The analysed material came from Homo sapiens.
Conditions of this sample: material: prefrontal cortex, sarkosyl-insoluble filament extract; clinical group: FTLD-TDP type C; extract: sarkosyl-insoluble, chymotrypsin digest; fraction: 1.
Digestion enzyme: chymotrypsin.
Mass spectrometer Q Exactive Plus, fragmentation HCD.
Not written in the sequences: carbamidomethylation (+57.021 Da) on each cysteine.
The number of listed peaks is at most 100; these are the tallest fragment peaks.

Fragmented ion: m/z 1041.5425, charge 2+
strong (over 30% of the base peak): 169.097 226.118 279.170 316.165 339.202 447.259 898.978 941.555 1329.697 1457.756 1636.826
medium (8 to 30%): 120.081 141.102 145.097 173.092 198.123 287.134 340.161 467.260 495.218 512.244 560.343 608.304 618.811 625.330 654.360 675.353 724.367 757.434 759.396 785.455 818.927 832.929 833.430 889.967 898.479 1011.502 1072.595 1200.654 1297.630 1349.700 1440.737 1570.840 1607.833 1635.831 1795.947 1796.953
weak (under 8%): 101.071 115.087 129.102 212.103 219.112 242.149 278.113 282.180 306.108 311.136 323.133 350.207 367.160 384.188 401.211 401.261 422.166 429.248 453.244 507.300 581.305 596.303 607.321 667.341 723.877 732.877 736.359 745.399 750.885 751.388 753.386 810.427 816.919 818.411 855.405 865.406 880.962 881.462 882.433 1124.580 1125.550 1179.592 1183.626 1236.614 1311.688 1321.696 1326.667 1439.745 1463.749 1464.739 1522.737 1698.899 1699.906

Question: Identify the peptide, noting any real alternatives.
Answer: TANPQLQEQMRPQLPAFL [0.99]

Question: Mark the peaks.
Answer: Q immonium (101.071), F immonium (120.081), PA-CO internal (141.102), a2 (145.097), PA internal (169.097), b2 (173.092), PQ-CO internal (198.123), NP internal (212.103), AF internal (219.112), PQ internal (226.118), QL internal (242.149), y2 (279.170), LPA internal (282.180), b3 (287.134), PAF internal (316.165), PQL internal (339.202), NPQ internal (340.161), y3 (350.207), b4-NH3 (367.160), b4 (384.188), y4-H2O (429.248), y4 (447.259), NPQL internal (453.244), PQLQ internal (467.260), b5-NH3 (495.218), b5 (512.244), y5 (560.343), PQLQE internal (596.303), b6-H2O (607.321), b6-NH3 (608.304), b6 (625.330), PQLPAF internal (654.360), PQLQEQ internal (724.367), b7-NH3 (736.359), b7 (753.386), y7 (785.455), b14++ (818.411), b8-NH3 (865.406), b8 (882.433), y15-NH3++ (889.967), y15++ (898.479), y15++ iso1 (898.978), y8 (941.555), y9 (1072.595), y10-NH3 (1183.626), y10 (1200.654), b11 (1297.630), y11-H2O (1311.688), y11 (1329.697), y12-H2O (1439.745), y12-NH3 (1440.737), y12 (1457.756), b13 (1522.737), y13 (1570.840), a14 (1607.833), b14 (1635.831), b14 iso1 (1636.826), y14 (1698.899), y14 iso1 (1699.906), y15 (1795.947), y15 iso1 (1796.953)

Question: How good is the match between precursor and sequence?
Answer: Computed m/z 1041.5437, giving -1.1 ppm error.